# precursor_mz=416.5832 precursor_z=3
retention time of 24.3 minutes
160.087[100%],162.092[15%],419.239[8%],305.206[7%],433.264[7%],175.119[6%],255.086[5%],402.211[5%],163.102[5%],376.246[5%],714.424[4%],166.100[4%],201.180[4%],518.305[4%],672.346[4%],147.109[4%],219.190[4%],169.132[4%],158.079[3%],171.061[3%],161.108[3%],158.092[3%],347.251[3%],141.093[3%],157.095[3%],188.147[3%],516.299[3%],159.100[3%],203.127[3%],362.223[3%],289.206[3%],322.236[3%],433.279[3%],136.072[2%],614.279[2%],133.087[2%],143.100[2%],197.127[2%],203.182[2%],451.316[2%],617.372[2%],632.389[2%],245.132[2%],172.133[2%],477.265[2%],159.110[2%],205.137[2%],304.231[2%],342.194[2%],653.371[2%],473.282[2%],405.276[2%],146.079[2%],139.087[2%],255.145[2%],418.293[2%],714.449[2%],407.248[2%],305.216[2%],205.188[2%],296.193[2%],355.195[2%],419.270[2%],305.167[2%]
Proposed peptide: (itraq8)-QTPVVPFR
Posterior probability: 99%
Runners-up: none
Modified residues: an iTRAQ 8-plex tag on the N-terminus | Formula: C51[13C]7H94N15[15N]O14 | Calculated monoisotopic mass: 1246.7341 Da | Mass error: -5.0 ppm | Matched intensity: 15% | Cleavages seen: 6 of 7 | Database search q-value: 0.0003 | Protein match: Signal-induced proliferation-associated 1-like protein 3 (Sipa1l3, G3X9J0) | Observed mass: 1246.728 Da | Order not fixed by the main ion series: P6-F7
Peak identities: 158.092: y(1)-NH3+; 175.119: y(1)+; 402.211: y(3)-NH3+; 405.276: a(1)+; 419.239: y(3)+; 433.264: b(1)+; 516.299: b(2)-H2O+; 518.305: y(4)+; 617.372: y(5)+; 714.424: y(6)+

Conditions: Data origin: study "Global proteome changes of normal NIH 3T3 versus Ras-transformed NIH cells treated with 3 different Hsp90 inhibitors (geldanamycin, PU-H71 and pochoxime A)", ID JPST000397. Source species: Mus musculus. Sample details: material: cultured fibroblast cells; time: 24 h treatment; medium: DMEM with 10% fetal bovine serum; mixed in run: normal NIH-3T3 and Ras-transformed NIH-3T3 cells treated with vehicle (DMSO), geldanamycin, PU-H71 or pochoxime A. The peptides come from proteins digested with trypsin. Source instrument: TripleTOF 5600.